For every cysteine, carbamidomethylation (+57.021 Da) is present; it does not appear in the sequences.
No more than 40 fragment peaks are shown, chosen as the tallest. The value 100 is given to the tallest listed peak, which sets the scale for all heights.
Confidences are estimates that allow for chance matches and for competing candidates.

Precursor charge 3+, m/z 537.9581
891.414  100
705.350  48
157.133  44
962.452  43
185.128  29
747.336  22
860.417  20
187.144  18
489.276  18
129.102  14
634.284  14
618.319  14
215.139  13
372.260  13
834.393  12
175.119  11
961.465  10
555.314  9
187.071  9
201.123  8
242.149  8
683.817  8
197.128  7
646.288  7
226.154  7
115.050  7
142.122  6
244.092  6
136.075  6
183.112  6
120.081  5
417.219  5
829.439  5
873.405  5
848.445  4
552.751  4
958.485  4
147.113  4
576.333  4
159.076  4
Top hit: KSEPIVEDVQDPKK
Match probability: 90%
Modified residues: none
Chemical formula: C70H118N18O25
Monoisotopic mass: 1610.8516 Da
Mass error: +0.6 ppm
Share of listed intensity explained: 9%
Bonds covered: 5 of 13
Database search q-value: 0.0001
Protein: Regulator of chromosome condensation 1 (RCC1, A0A671W5U6)
Species: Sparus aurata
Fragment ions: 147.113 -> y_1 | 372.260 -> y_3 | 829.439 -> y_7 | 958.485 -> y_8 | 555.314 -> b_5 | 129.102 -> y_1-H2O
Likely interfering peptide: LAGESESNLR [z=2] - 175.119 -> y_1 | 185.128 -> b_2 | 242.149 -> b_3 | 489.276 -> y_4 | 618.319 -> y_5 | 705.350 -> y_6 | 834.393 -> y_7 | 891.414 -> y_8 | 962.452 -> y_9

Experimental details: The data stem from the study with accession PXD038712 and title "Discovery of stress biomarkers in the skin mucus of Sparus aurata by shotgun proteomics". The sample originates from Sparus aurata. Sample conditions: material: skin mucus; treatment: hypoxia. The protease used was trypsin. Source instrument: Q Exactive.